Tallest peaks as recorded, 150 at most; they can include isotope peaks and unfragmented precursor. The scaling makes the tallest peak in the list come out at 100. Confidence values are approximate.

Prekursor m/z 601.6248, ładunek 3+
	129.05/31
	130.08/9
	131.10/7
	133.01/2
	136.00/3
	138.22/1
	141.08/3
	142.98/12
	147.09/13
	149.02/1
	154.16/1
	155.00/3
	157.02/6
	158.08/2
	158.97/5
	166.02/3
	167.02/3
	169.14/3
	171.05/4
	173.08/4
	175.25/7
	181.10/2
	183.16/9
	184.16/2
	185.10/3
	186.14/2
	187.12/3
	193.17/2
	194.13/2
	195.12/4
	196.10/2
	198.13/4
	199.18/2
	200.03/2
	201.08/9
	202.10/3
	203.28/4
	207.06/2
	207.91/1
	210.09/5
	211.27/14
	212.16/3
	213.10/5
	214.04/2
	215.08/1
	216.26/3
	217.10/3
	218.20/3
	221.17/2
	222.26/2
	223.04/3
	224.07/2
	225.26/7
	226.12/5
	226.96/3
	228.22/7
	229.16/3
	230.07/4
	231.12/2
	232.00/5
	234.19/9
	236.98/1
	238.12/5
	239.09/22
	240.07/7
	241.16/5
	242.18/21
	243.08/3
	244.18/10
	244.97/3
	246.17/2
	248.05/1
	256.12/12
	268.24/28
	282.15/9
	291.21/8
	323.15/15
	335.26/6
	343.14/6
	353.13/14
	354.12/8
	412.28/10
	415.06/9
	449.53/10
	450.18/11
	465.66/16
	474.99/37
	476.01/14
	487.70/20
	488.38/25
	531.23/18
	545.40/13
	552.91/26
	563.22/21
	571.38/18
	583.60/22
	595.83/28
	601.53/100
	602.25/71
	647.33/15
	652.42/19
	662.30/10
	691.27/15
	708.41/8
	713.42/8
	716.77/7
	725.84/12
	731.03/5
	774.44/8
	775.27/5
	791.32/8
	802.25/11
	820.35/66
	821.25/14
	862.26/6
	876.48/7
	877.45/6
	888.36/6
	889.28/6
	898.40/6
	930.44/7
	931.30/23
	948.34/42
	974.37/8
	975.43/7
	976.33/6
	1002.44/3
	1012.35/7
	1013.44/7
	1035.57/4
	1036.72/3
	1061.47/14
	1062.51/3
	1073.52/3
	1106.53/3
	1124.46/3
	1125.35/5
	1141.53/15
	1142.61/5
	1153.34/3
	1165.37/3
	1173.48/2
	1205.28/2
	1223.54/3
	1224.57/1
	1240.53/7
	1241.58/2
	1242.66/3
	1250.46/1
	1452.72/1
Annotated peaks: 129.05 y1-H2O, 147.09 y1, 221.17 b2-H2O, 239.09 b2, 282.15 b5²⁺, 353.13 b3, 450.18 b4, 474.99 y4, 476.01 y4+i, 545.40 b5-H2O or b10²⁺, 552.91 b15³⁺, 563.22 b5, 571.38 y10²⁺, 595.83 p-H2O³⁺, 662.30 b6, 713.42 y6 or b13²⁺, 725.84 y13²⁺, 791.32 b7, 820.35 b15-H2O²⁺ or b15-NH3²⁺, 898.40 y8, 1012.35 y9, 1141.53 y10, 1142.61 y10+i, 1240.53 y11, 1241.58 y11+i
Sequence: HTNPIVENGQTHPCQK
Confidence in the match: secure
Elemental formula: C75H119N25O25S; Monoisotopic mass: 1801.8530 Da; Explained intensity: 30%; Source protein: Transportin-3 (TNPO3, Q9Y5L0); Location: 621-636; Species: Homo sapiens; Residues the ladder does not order: H1-T2, G9-H12, P13-Q15

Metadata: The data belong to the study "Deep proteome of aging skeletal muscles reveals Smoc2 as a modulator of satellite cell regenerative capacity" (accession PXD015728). The sample under study is from Homo sapiens. The peptides come from proteins digested with trypsin. Acquisition instrument: Orbitrap Fusion Lumos. Fragment m/z values are accurate only to about 0.5.